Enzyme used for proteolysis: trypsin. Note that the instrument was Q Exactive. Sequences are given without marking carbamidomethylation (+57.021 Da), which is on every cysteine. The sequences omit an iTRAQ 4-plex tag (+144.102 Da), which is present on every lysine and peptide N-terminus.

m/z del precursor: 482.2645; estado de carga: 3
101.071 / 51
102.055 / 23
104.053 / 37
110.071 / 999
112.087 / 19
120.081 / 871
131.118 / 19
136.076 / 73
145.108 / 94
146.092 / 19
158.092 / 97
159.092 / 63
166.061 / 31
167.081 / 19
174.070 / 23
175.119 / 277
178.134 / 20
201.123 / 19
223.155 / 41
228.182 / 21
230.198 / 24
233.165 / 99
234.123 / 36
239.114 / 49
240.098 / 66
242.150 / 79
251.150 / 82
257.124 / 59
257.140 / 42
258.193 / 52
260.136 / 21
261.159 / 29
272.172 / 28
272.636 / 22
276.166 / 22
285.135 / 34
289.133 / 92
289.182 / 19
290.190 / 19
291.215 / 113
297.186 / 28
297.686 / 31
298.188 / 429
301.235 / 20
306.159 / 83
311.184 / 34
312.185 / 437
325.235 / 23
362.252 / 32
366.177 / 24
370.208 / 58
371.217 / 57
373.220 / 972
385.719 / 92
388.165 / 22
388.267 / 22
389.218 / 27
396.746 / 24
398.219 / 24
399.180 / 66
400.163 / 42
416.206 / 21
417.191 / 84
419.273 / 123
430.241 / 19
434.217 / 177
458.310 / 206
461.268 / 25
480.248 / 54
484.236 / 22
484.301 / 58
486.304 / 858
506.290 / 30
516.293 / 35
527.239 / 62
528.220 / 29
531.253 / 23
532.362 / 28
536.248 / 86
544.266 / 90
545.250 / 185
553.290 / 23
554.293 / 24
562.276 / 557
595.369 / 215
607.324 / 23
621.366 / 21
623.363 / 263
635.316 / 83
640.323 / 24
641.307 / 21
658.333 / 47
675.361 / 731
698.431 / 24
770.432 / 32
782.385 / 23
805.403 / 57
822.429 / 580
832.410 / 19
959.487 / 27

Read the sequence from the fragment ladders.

The precursor is at m/z 482.2645, its charge is 3+, and its neutral mass is 1443.772 Da.

y ladder, read from the C-terminal end, beginning with water plus a proton (19.018):
y1 175.119: +156.101 = R
y2 306.159: +131.040 = M
y3 434.217: +128.058 = Q
y4 562.276: +128.059 = Q
y5 675.361: +113.085 = L/I
y6 822.429: +147.068 = F
y7 959.487: +137.058 = H
Subtract the last y ion from the whole peptide (MH+): 485.29 = residues not identified by this step

Series: b; read from: N-terminus; start: a proton (1.007):
b1 258.193: +257.186 = L/I with the terminal +144.10
b2 373.220: +115.027 = D
b3 486.304: +113.084 = L/I
b4 623.363: +137.059 = H
b5 770.432: +147.069 = F

The assignment is IDLHFLQQMR, and calculation gives its mass as 1443.778 Da. Caveat: nothing in these steps tells L from I.

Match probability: 99%
Interpreted peaks:
101.071,Q immonium
104.053,M immonium
110.071,H immonium
112.087,R-NH3 immonium
120.081,F immonium
145.108,tag ion
158.092,y1-NH3
175.119,y1
223.155,int(LH-CO)
230.198,a1
233.165,int(FL-CO)
242.150,int(LQ)
251.150,int(LH)
257.124,int(QQ)
257.140,int(HF-CO)
258.193,b1
261.159,int(FL)
285.135,int(HF)
289.133,y2-NH3
306.159,y2
312.185,b4++
366.177,int(DLH)
370.208,int(LQQ)
373.220,b2
385.719,b5++
388.165,int(QQM)
389.218,int(FLQ)
398.219,int(LHF)
416.206,y3-H2O
417.191,y3-NH3
434.217,y3
458.310,a3
480.248,y7++
486.304,b3
506.290,b7++
544.266,y4-H2O
545.250,y4-NH3
562.276,y4
595.369,a4
623.363,b4
658.333,y5-NH3
675.361,y5
770.432,b5
805.403,y6-NH3
822.429,y6
959.487,y7